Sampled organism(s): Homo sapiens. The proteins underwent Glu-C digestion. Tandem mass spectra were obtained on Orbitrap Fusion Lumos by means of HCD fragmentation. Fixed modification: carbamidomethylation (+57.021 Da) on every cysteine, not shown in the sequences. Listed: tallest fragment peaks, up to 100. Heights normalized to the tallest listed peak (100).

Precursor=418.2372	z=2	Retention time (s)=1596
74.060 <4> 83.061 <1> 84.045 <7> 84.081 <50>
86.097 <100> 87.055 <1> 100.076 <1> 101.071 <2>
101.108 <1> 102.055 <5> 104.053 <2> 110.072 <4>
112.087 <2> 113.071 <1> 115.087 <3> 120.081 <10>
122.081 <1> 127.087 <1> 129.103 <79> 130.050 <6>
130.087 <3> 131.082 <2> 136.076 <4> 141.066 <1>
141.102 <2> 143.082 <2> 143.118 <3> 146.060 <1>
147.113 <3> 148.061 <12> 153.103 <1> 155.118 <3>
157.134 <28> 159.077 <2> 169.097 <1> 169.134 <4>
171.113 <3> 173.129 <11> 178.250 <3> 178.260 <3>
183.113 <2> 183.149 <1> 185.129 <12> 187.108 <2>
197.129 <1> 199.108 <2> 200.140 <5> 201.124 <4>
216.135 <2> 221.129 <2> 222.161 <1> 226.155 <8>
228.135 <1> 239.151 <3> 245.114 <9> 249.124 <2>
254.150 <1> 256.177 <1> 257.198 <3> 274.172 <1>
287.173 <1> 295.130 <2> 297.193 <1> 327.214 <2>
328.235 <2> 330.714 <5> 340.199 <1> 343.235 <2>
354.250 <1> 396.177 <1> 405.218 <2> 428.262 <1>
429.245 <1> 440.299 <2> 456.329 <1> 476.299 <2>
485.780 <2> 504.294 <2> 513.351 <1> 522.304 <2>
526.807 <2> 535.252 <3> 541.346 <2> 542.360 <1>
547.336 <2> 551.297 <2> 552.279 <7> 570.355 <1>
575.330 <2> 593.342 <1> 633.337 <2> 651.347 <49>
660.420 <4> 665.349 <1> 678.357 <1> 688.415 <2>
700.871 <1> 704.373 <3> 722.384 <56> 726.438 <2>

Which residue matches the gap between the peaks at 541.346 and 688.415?
Spacing 147.069 -> phenylalanine (F), residue mass 147.068.

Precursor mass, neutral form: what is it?
834.460 Da, where the mass equals 2 times (m/z − 1.00728).

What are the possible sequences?
LAVRTFE (confidence 99%)

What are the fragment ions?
{"86.097": "imm(L/I)", "722.384": "y6", "651.347": "y5", "157.134": "a2", "148.061": "y1", "185.129": "b2", "120.081": "imm(F)", "552.279": "y4", "84.045": "imm(E-H2O)", "130.050": "y1-H2O", "102.055": "imm(E)", "74.060": "imm(T)", "660.420": "a6", "143.118": "internal AV-CO", "704.373": "y6-H2O", "171.113": "internal AV", "535.252": "y4-NH3", "221.129": "internal TF-CO", "633.337": "y5-H2O", "249.124": "internal TF", "688.415": "b6", "440.299": "b4", "541.346": "b5", "112.087": "imm(R-NH3)", "504.294": "internal VRTF", "327.214": "internal AVR", "295.130": "y2", "428.262": "internal AVRT", "396.177": "y3", "256.177": "internal VR", "513.351": "a5"}

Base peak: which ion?
That's imm(L/I) at m/z 86.097, in other words the immonium ion of leucine or isoleucine.